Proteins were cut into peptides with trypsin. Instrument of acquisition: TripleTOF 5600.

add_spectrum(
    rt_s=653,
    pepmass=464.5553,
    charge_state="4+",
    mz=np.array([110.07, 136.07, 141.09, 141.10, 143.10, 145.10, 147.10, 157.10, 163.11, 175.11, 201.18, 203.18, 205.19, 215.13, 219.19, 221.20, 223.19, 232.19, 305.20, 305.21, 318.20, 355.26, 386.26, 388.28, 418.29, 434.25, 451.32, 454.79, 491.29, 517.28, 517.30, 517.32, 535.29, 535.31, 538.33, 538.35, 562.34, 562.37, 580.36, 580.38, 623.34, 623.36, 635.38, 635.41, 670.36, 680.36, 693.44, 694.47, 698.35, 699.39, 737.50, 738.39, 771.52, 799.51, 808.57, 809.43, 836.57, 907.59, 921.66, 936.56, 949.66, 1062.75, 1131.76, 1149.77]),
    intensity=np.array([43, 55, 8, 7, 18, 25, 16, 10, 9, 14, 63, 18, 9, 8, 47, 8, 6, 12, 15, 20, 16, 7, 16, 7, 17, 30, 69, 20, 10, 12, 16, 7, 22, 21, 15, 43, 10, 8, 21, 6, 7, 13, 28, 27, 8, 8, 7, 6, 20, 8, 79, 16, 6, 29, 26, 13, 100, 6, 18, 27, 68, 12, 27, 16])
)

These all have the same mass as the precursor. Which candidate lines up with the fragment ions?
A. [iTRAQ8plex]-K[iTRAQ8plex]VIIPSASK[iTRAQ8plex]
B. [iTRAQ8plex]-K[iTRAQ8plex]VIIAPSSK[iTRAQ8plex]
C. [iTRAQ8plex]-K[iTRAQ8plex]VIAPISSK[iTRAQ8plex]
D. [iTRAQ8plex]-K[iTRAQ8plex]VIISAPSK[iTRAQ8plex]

Candidate D, [iTRAQ8plex]-K[iTRAQ8plex]VIISAPSK[iTRAQ8plex].

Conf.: 0.99
What each peak is: [(305.21, "whole tag"), (318.20, "y3++"), (451.32, "y1"), (538.35, "y2"), (635.41, "y3"), (737.50, "b1"), (808.57, "a2"), (836.57, "b2"), (921.66, "a3"), (949.66, "b3"), (1062.75, "b4"), (1131.76, "b5-H2O"), (1149.77, "b5")]